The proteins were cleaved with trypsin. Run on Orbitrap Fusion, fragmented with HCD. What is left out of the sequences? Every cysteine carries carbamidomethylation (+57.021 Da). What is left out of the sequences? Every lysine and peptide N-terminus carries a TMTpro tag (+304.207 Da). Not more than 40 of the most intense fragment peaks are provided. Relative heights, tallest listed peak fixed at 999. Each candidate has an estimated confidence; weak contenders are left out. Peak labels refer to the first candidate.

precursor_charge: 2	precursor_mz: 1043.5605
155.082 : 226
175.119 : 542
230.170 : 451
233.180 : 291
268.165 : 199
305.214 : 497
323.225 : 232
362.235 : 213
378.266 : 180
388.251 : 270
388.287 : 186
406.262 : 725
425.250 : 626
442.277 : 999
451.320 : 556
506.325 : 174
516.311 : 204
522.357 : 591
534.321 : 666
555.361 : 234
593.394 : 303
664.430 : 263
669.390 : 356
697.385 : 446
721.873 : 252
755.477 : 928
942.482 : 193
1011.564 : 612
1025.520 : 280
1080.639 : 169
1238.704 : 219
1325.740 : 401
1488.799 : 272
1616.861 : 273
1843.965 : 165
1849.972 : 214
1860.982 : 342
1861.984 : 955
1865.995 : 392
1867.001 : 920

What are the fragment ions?
175.119 is y1 | 442.277 is y4 | 555.361 is y5 | 755.477 is y7 | 406.262 is b1 | 534.321 is b2 | 697.385 is b3 | 942.482 is b6 | 425.250 is y4-NH3 | 1080.639 is y10-CH4SO | 1238.704 is y12-CH4SO | 1325.740 is y13-CH4SO | 1488.799 is y14-CH4SO | 1616.861 is y15-CH4SO | 516.311 is b2-H2O | 1025.520 is b7-CH4SO | 378.266 is a1 | 506.325 is a2 | 669.390 is a3 | 1011.564 is precursor-CH4SO^2 | 268.165 is internal LPG | 305.214 is tag ion

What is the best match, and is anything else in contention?
TQYSSAM(+15.99)LESLLPGIR
Chance of being right: 0.99

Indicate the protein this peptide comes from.
Aminopeptidase (Npepps, F1M9V7), residues 592 to 607.

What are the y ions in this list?
y1, y4, y5 and y7.

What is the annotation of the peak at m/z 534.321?
Ion b2 is the peak at m/z 534.321: the first 2 residues (TQ), charge 1+.

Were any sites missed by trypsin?
None.